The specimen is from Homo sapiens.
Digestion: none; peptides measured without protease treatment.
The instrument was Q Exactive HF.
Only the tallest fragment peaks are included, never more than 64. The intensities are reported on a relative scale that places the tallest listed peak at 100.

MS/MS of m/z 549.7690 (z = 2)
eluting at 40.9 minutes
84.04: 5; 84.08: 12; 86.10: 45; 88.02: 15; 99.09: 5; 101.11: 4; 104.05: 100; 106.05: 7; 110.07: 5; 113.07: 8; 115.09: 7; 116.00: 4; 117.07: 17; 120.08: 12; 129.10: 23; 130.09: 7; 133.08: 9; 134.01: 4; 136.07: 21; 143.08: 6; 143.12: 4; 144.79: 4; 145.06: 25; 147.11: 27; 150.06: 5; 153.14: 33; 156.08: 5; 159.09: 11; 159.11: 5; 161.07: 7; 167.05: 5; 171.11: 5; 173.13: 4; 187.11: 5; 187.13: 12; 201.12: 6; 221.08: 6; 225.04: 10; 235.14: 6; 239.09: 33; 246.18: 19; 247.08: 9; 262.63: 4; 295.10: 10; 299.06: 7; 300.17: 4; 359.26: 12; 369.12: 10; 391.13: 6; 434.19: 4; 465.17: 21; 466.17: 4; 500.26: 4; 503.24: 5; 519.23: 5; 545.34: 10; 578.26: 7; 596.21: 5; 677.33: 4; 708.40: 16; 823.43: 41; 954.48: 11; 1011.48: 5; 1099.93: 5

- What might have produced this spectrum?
  SGMDYWIVK (99%)

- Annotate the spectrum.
  147.11 is y1 | 246.18 is y2 | 359.26 is y3 | 545.34 is y4 | 708.40 is y5 | 823.43 is y6 | 954.48 is y7 | 145.06 is b2 | 391.13 is b4 | 129.10 is y1-H2O | 130.09 is y1-NH3 | 117.07 is a2 | 247.08 is internal MD | 300.17 is internal WI | 465.17 is internal DYW | 578.26 is internal DYWI | 84.08 is imm K-NH3 | 86.10 is imm L/I | 101.11 is imm K | 104.05 is imm M | 136.07 is imm Y | 159.09 is imm W

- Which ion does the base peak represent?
  That's imm M at m/z 104.05, in other words the immonium ion of methionine.

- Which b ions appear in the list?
  b2 and b4.

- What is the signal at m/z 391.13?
  Ion: b4. m/z: 391.13. Corresponds to the first 4 residues (SGMD), charge 1+.

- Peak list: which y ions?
  y1, y2, y3, y4, y5, y6 and y7.